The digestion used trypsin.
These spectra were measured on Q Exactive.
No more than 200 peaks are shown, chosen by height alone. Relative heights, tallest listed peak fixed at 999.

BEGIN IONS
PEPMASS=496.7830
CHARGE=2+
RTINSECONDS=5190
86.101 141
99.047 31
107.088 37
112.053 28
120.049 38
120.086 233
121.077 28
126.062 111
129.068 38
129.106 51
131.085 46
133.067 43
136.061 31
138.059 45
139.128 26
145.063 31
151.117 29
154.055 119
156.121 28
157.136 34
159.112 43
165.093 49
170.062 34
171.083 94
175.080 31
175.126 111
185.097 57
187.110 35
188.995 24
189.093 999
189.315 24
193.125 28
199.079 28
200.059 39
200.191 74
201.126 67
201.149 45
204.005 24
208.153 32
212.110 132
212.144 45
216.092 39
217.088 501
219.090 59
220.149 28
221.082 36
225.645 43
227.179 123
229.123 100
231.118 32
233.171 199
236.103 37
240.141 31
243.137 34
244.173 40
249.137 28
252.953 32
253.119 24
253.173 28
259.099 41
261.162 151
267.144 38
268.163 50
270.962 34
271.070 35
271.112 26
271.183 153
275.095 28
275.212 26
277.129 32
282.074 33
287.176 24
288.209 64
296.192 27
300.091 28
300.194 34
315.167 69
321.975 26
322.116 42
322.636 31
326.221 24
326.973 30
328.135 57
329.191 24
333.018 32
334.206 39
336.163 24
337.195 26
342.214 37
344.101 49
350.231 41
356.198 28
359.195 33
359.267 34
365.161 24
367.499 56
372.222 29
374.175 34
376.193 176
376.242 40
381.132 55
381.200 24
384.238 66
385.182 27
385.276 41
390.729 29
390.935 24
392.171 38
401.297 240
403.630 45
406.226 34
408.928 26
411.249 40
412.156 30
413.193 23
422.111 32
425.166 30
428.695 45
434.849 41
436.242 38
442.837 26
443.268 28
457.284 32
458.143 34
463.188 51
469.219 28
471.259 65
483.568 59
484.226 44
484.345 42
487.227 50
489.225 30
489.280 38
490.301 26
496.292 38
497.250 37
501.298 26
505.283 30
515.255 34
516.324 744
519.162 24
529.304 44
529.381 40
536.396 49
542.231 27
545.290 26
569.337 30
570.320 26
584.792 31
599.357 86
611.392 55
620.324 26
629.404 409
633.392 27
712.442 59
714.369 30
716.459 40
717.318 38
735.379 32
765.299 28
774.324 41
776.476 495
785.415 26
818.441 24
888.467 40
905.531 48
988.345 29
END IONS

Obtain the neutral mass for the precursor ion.
M = (m/z − 1.00728) × 2 = 991.551 Da.

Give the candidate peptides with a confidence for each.
SEFLDLIR
Confidence: 99%

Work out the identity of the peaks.
86.101 -> imm(L/I); 120.086 -> imm(F); 175.126 -> y1; 189.093 -> a2; 199.079 -> b2-H2O; 201.126 -> LD-CO internal; 217.088 -> b2; 227.179 -> LI internal; 229.123 -> LD internal; 233.171 -> FL-CO internal; 261.162 -> FL internal; 271.183 -> y2-NH3; 277.129 -> EF internal; 288.209 -> y2; 336.163 -> a3; 342.214 -> LDL internal; 376.193 -> FLD internal; 401.297 -> y3; 489.280 -> FLDL internal; 516.324 -> y4; 611.392 -> y5-H2O; 629.404 -> y5; 776.476 -> y6; 818.441 -> b7; 905.531 -> y7

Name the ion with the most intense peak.
mz=189.093; ion=a2; description=the first 2 residues (SE), charge 1+, minus CO

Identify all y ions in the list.
y1, y2, y3, y4, y5, y6 and y7.

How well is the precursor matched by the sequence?
The calculated m/z is 496.7742, so the error is +17.7 ppm.